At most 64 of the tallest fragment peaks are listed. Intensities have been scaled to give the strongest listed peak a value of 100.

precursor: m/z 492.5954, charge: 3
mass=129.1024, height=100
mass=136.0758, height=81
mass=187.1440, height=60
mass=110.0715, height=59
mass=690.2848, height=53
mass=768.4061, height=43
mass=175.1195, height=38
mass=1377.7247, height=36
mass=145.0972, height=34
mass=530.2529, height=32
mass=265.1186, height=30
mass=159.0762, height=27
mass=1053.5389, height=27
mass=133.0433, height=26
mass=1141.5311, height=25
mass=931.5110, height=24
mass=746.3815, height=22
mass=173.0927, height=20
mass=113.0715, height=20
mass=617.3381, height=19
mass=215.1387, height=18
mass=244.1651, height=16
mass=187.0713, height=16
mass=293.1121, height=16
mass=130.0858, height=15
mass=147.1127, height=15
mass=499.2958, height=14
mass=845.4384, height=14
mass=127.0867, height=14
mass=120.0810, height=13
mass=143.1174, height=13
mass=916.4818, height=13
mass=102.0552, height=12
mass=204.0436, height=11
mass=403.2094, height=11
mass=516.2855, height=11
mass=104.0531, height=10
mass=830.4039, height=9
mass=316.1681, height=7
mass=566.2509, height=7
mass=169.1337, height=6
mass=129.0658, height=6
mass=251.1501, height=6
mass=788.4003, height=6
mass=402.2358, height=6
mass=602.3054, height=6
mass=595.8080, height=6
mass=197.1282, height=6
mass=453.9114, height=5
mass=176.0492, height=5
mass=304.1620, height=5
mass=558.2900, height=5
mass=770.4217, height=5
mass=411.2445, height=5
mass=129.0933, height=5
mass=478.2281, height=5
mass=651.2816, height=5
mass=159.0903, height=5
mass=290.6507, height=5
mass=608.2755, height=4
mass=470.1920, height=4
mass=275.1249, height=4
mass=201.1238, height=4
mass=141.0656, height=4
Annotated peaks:
175.1195 y1 +R
516.2855 y4 +NNL
617.3381 y5 +T
746.3815 y6 +E
845.4384 y7 +V
916.4818 y8 +A
1053.5389 y9 +H
595.8080 y10(2+) +H
173.0927 b2 +TA
316.1681 b6(2+)
145.0972 a2
102.0552 imm. E
110.0715 imm. H
Interpretation: TALHHAVETNNLR (prob. 0.99)
Monoisotopic mass: 1474.7641 Da
Precursor mass error: +0.2 ppm
Matched intensity: 24%
Bond coverage: 9 of 12
Protein match: I-kappa-B (A7UNT3)
Protein's organism: Nematostella vectensis
Order not shown by the fragments: T1-A2, N10-L12

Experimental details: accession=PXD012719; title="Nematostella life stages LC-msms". The sample derives from Nematostella vectensis. Proteolysis was carried out with trypsin. MS instrument: Q Exactive. Where isotope peaks gave a fragment's charge, it was converted to its singly charged m/z.